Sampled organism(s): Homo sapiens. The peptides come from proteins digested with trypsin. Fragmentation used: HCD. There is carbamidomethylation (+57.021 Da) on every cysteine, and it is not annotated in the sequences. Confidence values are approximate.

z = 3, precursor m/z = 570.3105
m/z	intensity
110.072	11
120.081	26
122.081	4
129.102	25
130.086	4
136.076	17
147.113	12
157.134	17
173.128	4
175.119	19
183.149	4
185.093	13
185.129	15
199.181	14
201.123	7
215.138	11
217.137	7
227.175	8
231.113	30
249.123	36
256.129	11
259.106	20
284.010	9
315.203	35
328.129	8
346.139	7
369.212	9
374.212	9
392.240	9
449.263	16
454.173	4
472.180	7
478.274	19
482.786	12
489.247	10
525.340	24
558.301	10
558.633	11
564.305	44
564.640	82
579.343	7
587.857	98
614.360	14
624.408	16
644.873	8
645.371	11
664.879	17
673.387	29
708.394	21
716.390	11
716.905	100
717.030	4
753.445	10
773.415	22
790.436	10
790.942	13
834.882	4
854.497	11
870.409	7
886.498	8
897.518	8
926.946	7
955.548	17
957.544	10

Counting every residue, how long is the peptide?
15 amino acid residues.

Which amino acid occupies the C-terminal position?
R, arginine.

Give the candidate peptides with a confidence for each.
EFSGNPIKVSFATRR (high, 99%)

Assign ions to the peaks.
y13++	716.905
y10++	587.857
parent-NH3+++	564.640
parent-H2O+++	564.305
a2	249.123
int. KVS	315.203
y12++	673.387
immonium F	120.081
int. PIKVS	525.340
y13-NH3++	708.394
b2-H2O	259.106
y13+++	478.274
y1	175.119
y12-NH3++	664.879
y12+++	449.263
y14++ isotope	790.942
y8++	482.786
y11++ isotope	645.371
y14++	790.436
y6++	369.212
y11++	644.873
y10-NH3++	579.343
b3-H2O	346.139